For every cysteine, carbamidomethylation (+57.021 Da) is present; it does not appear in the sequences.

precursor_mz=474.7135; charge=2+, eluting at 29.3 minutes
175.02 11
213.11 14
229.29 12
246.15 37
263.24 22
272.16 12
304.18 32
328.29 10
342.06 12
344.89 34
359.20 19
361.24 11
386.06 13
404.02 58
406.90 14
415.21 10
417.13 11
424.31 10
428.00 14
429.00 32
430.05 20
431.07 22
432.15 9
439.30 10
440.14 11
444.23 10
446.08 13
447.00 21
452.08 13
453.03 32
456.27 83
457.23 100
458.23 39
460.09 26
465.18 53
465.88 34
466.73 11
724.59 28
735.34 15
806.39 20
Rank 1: AAAGDCEVR
Confidence: secure
PTMs: only the fixed ones | Matched intensity: 15% | Bonds covered: 4 of 8 | Protein: Type IV major pilin protein PilA (pilA, Q59589) | Specificity: one end was not made by the enzyme
Interpreted peaks:
175.02 → y1+
735.34 → y6+
806.39 → y7+
404.02 → y7++
439.30 → y8++
465.88 → p-H2O++

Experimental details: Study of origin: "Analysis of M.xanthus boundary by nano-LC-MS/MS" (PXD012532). The analysed material came from Myxococcus xanthus DK 1622. Experimental condition: strain: DK1622; material: colony cells from interaction zone; medium: CTT agar (1.5%); pairing: wild type with wild type (non-boundary); genotype: wild type. Proteolysis was carried out with trypsin. The measurements used LTQ Orbitrap Velos as the mass spectrometer and CID for fragmentation. Low-resolution MS/MS; allow 0.5 m/z on fragment masses.